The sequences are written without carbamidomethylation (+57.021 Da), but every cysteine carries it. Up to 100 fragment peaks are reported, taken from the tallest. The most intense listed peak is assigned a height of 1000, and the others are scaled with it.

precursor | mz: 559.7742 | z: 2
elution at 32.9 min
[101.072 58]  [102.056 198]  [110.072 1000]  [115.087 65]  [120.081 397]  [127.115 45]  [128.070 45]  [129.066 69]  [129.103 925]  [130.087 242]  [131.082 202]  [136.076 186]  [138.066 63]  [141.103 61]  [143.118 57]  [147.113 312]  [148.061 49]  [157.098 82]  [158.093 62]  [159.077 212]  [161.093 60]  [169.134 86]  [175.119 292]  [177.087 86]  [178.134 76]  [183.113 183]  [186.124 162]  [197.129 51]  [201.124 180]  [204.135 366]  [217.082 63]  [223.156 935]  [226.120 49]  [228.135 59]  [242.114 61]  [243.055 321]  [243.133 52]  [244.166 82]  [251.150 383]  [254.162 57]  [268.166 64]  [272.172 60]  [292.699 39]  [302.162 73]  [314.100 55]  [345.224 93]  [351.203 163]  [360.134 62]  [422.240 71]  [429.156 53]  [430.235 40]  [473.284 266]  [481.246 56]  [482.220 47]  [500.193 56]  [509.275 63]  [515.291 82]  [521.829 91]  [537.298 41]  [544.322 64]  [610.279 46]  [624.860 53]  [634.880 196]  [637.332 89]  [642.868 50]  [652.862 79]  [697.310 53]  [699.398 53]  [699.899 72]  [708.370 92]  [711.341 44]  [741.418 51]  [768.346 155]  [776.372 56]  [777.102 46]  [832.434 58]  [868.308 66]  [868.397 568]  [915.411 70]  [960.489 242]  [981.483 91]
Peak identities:
ion	m/z
y(1) +K	147.11
y(2) +G	204.14
y(3) +F	351.20
y(4) +A	422.24
y(5) +S	509.28
y(7) +GA	637.33
y(8) +A	708.37
y(9) +C	868.40
y(10) +I	981.48
b(2) +HI	251.15
b(4) +CA	482.22
b(6) +GA	610.28
b(7) +S	697.31
b(8) +A	768.35
b(9) +F	915.41
y(1)-H2O	129.10
y(1)-NH3	130.09
y(2)-H2O	186.12
a(2)	223.16
internal AG-CO	101.07
internal AG	129.07
internal AS-CO	131.08
internal AS	159.08
internal CAGA	360.13
Imm-H	110.07
Imm-F	120.08
Leading candidate: HICAGASAFGK (very strong)
Mods: only the fixed ones | Molecular formula: C48H75N15O14S | Mass error: -0.0 ppm | Species: Homo sapiens | Residues whose order the peaks leave open: G5-A6

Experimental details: Biological source: Homo sapiens. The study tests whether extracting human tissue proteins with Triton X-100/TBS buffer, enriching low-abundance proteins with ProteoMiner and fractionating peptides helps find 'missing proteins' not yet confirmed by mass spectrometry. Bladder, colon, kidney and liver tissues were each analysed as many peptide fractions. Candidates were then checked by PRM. Conditions of this sample: material: bladder tissue; method: LC-MS/MS, Q Exactive HF. Method used for fragmentation: HCD.